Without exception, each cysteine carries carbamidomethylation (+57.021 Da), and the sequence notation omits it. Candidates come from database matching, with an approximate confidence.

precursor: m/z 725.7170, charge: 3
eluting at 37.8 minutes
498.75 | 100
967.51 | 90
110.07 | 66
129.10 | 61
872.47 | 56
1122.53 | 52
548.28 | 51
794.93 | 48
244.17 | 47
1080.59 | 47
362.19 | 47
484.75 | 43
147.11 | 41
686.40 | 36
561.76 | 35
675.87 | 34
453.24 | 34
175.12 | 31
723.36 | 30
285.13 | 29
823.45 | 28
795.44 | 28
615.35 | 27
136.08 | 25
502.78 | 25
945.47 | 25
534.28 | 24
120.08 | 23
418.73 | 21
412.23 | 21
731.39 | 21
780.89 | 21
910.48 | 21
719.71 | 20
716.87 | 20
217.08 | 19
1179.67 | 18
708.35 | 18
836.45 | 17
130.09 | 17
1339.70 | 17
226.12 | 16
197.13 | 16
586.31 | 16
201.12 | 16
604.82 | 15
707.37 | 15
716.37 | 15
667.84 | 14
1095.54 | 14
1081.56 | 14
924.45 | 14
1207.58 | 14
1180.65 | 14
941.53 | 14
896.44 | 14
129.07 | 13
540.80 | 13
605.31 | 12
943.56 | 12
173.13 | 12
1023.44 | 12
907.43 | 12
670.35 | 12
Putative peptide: RINMAHLCVIGSHAVNGVAR, probability 99%
Mods: only the fixed ones
Elemental formula: C91H155N33O25S2
Calculated monoisotopic mass: 2174.1313 Da
Backbone bonds with an ion: 12 of 19
Observed mass: 2174.129 Da
Order not shown by the fragments: R1-N3, M4-A5, V15-A19
Labelled peaks:
498.75 | 100 [b8++]
967.51 | 90 [y10]
110.07 | 66 [imm(H)]
129.10 | 61 [unknown]
872.47 | 56 [unknown]
1122.53 | 52 [unknown]
548.28 | 51 [b9++]
794.93 | 48 [unknown]
244.17 | 47 [unknown]
1080.59 | 47 [y11]
362.19 | 47 [b6++]
484.75 | 43 [unknown]
147.11 | 41 [unknown]
686.40 | 36 [y7]
561.76 | 35 [unknown]
675.87 | 34 [unknown]
453.24 | 34 [unknown]
175.12 | 31 [y1]
723.36 | 30 [unknown]
285.13 | 29 [unknown]
823.45 | 28 [y8]
795.44 | 28 [unknown]
615.35 | 27 [y6]
136.08 | 25 [unknown]
502.78 | 25 [unknown]
945.47 | 25 [unknown]
534.28 | 24 [unknown]
120.08 | 23 [unknown]
418.73 | 21 [b7++]
412.23 | 21 [y8++]
731.39 | 21 [unknown]
780.89 | 21 [b14++]
910.48 | 21 [y9]
719.71 | 20 [precursor-H2O+++]
716.87 | 20 [unknown]
217.08 | 19 [unknown]
1179.67 | 18 [y12]
708.35 | 18 [unknown]
836.45 | 17 [b7]
130.09 | 17 [unknown]
1339.70 | 17 [y13]
226.12 | 16 [unknown]
197.13 | 16 [unknown]
586.31 | 16 [b5]
201.12 | 16 [unknown]
604.82 | 15 [b10++]
707.37 | 15 [unknown]
716.37 | 15 [unknown]
667.84 | 14 [b12-H2O++]
1095.54 | 14 [b9]
1081.56 | 14 [unknown]
924.45 | 14 [unknown]
1207.58 | 14 [unknown]
1180.65 | 14 [unknown]
941.53 | 14 [unknown]
896.44 | 14 [y17++]
129.07 | 13 [unknown]
540.80 | 13 [y11++]
605.31 | 12 [unknown]
943.56 | 12 [unknown]
173.13 | 12 [unknown]
1023.44 | 12 [unknown]
907.43 | 12 [unknown]
670.35 | 12 [y13++]

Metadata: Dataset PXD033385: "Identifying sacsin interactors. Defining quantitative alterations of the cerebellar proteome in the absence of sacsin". Species in the dataset: Homo sapiens and Mus musculus. Conditions of this sample: strain: C57BL/6; material: cerebellum; genotype: Sacs knockout; extract: whole tissue lysate (8 M urea); method: Orbitrap Exploris 480. enzyme=trypsin. How were the ions fragmented? By HCD.